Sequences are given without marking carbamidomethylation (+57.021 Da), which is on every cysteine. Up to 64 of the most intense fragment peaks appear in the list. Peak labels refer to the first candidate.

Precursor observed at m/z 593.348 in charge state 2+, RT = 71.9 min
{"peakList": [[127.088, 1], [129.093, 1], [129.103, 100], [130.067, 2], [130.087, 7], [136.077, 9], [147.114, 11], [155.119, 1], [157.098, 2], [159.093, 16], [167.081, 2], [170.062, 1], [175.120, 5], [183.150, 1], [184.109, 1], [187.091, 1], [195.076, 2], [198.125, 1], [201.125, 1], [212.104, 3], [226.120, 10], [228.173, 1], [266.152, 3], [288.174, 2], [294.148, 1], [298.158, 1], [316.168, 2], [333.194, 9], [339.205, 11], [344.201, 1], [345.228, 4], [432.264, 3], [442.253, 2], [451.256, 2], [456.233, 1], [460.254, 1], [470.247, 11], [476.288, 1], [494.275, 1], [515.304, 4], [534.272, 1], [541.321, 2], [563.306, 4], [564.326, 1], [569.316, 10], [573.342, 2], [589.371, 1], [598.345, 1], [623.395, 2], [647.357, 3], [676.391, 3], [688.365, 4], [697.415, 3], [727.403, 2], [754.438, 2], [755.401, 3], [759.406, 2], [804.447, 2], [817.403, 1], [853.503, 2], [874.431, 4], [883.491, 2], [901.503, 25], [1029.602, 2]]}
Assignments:
147.114 → y1 +K
333.194 → y2 +W
432.264 → y3 +V
563.306 → y4 +M
676.391 → y5 +I
804.447 → y6 +Q
901.503 → y7 +P
451.256 → y7++
1029.602 → y8 +K
515.304 → y8++
157.098 → b2 +GV
623.395 → b6
754.438 → b7 +M
853.503 → b8 +V
130.087 → y1-NH3
316.168 → y2-NH3
129.103 → a2
198.125 → int(PQ-CO)
226.120 → int(PQ)
228.173 → int(VK)
339.205 → int(PQI)
344.201 → int(IMV)
470.247 → int(PQIM)
569.316 → int(PQIMV)
755.401 → int(PQIMVW)
159.093 → imm. W
Assignment: GVKPQIMVWK
Probability: 99%
Other possibilities: none
PTMs: none; Calculated monoisotopic mass: 1184.6740 Da; Bonds covered: 8 of 9; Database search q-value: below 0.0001; Protein's organism: Bombyx mori; Measured neutral mass: 1184.681 Da; Order not fixed by the main ion series: G1-V2
Probable second peptide in the scan: TREFLWQEGHTAFR, 3+, precursor 593.30. Ions: y1 175.120, y4 494.275, b4 534.272, b5 647.357, y7 817.403

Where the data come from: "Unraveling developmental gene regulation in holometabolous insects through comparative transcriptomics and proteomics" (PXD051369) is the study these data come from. This one is from Bombyx mori. The proteins underwent trypsin digestion. Data were collected with HCD fragmentation on Orbitrap Exploris 480.